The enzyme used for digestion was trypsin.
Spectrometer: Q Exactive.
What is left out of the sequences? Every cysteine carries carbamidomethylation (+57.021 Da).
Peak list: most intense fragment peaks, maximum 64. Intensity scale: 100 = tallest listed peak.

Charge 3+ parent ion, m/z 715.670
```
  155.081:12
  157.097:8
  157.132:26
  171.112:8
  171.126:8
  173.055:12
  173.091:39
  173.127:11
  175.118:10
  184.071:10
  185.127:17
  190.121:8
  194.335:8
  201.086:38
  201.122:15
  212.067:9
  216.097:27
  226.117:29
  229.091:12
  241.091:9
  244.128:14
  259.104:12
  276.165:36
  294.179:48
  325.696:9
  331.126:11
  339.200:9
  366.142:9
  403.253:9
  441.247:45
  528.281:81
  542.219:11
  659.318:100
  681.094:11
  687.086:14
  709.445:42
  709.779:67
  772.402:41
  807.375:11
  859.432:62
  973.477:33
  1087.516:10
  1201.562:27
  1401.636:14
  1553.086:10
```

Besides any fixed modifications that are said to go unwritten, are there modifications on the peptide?
No reportable modification.

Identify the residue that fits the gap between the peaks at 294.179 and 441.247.
The separation is 147.068, consistent with phenylalanine (F) at residue mass 147.068.

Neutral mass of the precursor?
Using (m/z − 1.00728) × 3, the mass is 2143.988 Da.

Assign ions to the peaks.
y2 = 294.179, y3 = 441.247, y4 = 528.281, y5 = 659.318, y6 = 772.402, y7 = 859.432, y8 = 973.477, y9 = 1087.516, y10 = 1201.562, y12 = 1401.636, b2 = 173.055, b6-H2O = 542.219, internal TA-H2O = 155.081, internal AI-CO = 157.132, internal TA = 173.091, internal SI-CO = 173.127, internal AI = 185.127, internal AE = 201.086, internal SI = 201.122, internal SQ = 216.097, internal TAA-H2O = 226.117, internal NN = 229.091, internal TAA = 244.128

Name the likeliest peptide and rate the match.
GDSQTAAIAENNNSIMSFFK, firm, 99%

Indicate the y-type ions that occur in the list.
y2, y3, y4, y5, y6, y7, y8, y9, y10 and y12.

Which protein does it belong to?
Brain enriched myelin associated protein 1 (BCAS1, A0A5F8A9E1, Macaca mulatta), residues 273 to 292 (shared; other genes: 1).

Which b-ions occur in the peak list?
b2.

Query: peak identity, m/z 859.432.
The annotation at m/z 859.432 is y7, which stands for the last 7 residues (SIMSFFK), charge 1+.